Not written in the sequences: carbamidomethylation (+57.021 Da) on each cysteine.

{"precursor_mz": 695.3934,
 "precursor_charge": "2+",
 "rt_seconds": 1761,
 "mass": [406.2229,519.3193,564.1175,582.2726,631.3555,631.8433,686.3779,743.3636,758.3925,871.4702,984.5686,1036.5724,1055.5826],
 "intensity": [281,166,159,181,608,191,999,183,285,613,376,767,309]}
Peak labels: y4 (406.22), y5 (519.32), y11^2+ (631.36), p-H2O^2+ (686.38), b6 (758.39), b7 (871.47), b8 (984.57), y9 (1036.57), b9 (1055.58)
Ranking: {"KPQFQEIIASTK": 0.99}
Mods: none
Formula: C63H104N16O19
Calculated mass: 1388.7664 Da
Mass error: +4.2 ppm
Explained intensity: 86%
Precursor neutral mass: 1388.772 Da
Order not fixed by the main ion series: P2-Q3, F4-E6, S10-K12

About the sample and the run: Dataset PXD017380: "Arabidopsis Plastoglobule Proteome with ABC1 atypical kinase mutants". Material from Arabidopsis thaliana was analysed. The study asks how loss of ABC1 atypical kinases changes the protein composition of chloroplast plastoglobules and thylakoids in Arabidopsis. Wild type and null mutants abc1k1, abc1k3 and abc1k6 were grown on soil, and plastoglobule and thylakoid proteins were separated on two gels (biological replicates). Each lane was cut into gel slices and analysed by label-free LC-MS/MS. Proteolytic enzyme: trypsin. The peptides were measured on Q Exactive.